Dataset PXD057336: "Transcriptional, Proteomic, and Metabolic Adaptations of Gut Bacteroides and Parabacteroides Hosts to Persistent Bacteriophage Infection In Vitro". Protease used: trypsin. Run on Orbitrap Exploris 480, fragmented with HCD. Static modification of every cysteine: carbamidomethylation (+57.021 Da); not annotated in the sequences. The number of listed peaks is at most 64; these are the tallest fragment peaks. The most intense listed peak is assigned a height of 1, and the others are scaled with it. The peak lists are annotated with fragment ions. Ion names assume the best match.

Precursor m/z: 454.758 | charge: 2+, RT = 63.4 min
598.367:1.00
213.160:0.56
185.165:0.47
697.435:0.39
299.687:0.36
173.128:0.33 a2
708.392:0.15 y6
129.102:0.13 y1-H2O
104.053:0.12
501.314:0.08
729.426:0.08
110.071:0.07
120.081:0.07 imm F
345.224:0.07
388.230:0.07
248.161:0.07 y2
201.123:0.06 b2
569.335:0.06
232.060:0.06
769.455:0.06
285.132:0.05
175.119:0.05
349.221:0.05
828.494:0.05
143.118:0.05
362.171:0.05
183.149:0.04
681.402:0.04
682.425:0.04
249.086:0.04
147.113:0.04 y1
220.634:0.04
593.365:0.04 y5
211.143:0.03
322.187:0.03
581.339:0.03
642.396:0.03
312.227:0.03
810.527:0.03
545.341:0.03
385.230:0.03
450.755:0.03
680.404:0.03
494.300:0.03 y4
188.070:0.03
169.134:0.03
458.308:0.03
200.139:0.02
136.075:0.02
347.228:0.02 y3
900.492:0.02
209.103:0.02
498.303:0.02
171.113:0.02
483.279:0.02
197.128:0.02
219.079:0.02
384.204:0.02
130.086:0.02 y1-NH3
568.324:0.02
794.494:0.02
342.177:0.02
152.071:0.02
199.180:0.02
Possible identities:
* SLDVFVTK (90%)
Molecular formula: C42H69N9O13 | Calculated mass: 907.5015 Da | Intensity explained: 17% | Precursor neutral mass: 907.501 Da
Looks chimeric with: VIVPLVNR, 2+, precursor 455.30. Ions: y1 = 175.119; b2 = 213.160; b3 = 312.227; y3 = 388.230; y4 = 501.314; y5 = 598.367; y6 = 697.435